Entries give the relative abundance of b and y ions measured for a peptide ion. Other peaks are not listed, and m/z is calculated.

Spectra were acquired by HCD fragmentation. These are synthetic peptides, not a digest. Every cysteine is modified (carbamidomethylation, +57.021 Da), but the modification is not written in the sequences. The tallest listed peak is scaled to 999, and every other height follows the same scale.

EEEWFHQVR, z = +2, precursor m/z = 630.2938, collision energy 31
175.119=220 <y1>
259.092=250 <b2>
270.156=100 <y4(2+)>
274.187=170 <y2>
343.690=100 <y5(2+)>
388.135=260 <b3>
402.246=460 <y3>
436.730=220 <y6(2+)>
501.251=180 <y7(2+)>
539.305=999 <y4>
565.773=100 <y8(2+)>
574.214=70 <b4>
686.373=969 <y5>
721.283=20 <b5>
858.342=40 <b6>
872.453=509 <y6>
986.400=30 <b7>
1001.495=300 <y7>
1085.469=20 <b8>

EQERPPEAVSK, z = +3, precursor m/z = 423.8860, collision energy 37
147.113=440 <y1>
234.145=999 <y2>
258.108=20 <b2>
315.676=20 <y6(2+)>
333.213=140 <y3>
364.203=50 <y7(2+)>
404.250=250 <y4>
442.253=80 <y8(2+)>
506.775=60 <y9(2+)>
533.293=90 <y5>
543.252=20 <b4>
630.346=180 <y6>
727.398=100 <y7>
737.358=50 <b6>
866.400=40 <b7>
937.437=20 <b8>

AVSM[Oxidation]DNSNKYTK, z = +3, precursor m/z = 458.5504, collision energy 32
147.113=509 <y1>
171.113=529 <b2>
248.160=509 <y2>
411.224=370 <y3>
427.722=90 <y7(2+)>
485.235=280 <y8(2+)>
558.753=170 <y9(2+)>
602.269=999 <y10(2+)>
653.362=170 <y5>
740.394=170 <y6>
854.437=260 <y7>
969.464=639 <y8>

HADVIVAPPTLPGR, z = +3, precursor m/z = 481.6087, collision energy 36
175.119=150 <y1>
209.103=190 <b2>
268.645=20 <b5(2+)>
320.692=270 <y6(2+)>
324.130=270 <b3>
329.193=250 <y3>
369.219=390 <y7(2+)>
423.199=559 <b4>
442.277=150 <y4>
536.283=669 <b5>
543.325=270 <y5>
635.351=290 <b6>
640.378=999 <y6>
706.388=120 <b7>
737.430=400 <y7>
808.468=60 <y8>

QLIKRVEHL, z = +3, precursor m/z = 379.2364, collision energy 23
132.102=500 <y1>
242.150=75 <b2>
269.161=75 <y2>
327.190=150 <y5(2+)>
391.238=575 <y6(2+)>
434.274=25 <b7(2+)>
447.780=999 <y7(2+)>
497.272=25 <y4>
502.804=774 <b8(2+)>
504.322=450 <y8(2+)>

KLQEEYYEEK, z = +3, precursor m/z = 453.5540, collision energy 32
147.113=486 <y1>
185.626=54 <b3(2+)>
242.186=243 <b2>
276.155=486 <y2>
284.634=81 <y4(2+)>
366.166=81 <y5(2+)>
370.245=270 <b3>
405.198=405 <y3>
499.287=270 <b4>
568.261=999 <y4>
628.330=432 <b5>
731.325=378 <y5>
791.393=135 <b6>

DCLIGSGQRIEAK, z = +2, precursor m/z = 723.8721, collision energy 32
147.113=82 <y1>
218.150=173 <y2>
276.065=601 <b2>
347.193=31 <y3>
389.149=479 <b3>
460.277=31 <y4>
473.259=51 <y9(2+)>
502.233=41 <b4>
529.801=102 <y10(2+)>
586.343=92 <y11(2+)>
616.378=31 <y5>
666.359=163 <y12(2+)>
801.458=92 <y7>
888.490=143 <y8>
945.511=999 <y9>
987.468=31 <b9>
1058.595=408 <y10>
1100.552=51 <b10>
1171.679=112 <y11>
1229.594=143 <b11>
1300.631=61 <b12>